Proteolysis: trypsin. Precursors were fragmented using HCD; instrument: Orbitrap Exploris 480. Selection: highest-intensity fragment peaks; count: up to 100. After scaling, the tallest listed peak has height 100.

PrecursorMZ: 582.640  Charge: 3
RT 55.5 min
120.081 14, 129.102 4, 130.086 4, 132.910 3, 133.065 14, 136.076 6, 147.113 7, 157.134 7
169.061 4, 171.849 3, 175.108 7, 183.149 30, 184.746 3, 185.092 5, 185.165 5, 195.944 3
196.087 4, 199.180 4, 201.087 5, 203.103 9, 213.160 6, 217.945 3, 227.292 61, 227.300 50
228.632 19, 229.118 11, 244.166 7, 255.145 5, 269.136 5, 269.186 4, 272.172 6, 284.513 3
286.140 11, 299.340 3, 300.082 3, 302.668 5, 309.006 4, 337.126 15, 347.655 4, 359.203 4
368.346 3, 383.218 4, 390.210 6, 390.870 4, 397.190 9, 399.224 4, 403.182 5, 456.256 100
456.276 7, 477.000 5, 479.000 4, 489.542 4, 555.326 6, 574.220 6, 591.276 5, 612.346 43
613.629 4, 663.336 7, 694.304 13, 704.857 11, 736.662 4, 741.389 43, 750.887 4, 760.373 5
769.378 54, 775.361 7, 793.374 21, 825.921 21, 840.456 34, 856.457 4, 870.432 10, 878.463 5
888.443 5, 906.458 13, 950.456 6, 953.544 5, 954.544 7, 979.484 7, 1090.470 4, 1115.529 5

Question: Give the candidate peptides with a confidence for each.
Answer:
- TTAEYQVLVEGVPSPR	confident

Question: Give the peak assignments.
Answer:
y4: 456.256
y6: 612.346
y7: 741.389
y8: 840.456
b7: 793.374
y4++: 228.632
b8: 906.458
b6: 694.304
internal-VE: 229.118
internal-VEG: 286.140
b2: 203.103
b7-H2O: 775.361
a2: 175.108
y2: 272.172
Imm-Y: 136.076
internal-VL: 213.160
y5: 555.326
y2-NH3: 255.145
b8-H2O: 888.443
b4: 403.182
y9: 953.544
a8: 878.463
internal-VL-CO: 185.165
b2-H2O: 185.092
internal-AE: 201.087
internal-LVEG: 399.224
y3: 359.203

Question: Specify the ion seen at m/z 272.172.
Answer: The peak at m/z 272.172 is y2: the last 2 residues (PR), charge 1+.

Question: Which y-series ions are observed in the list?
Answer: y2, y3, y4, y5, y6, y7, y8 and y9.

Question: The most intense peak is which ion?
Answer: m/z 456.256 is y4: the last 4 residues (PSPR), charge 1+.

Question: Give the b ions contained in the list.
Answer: b2, b4, b6, b7 and b8.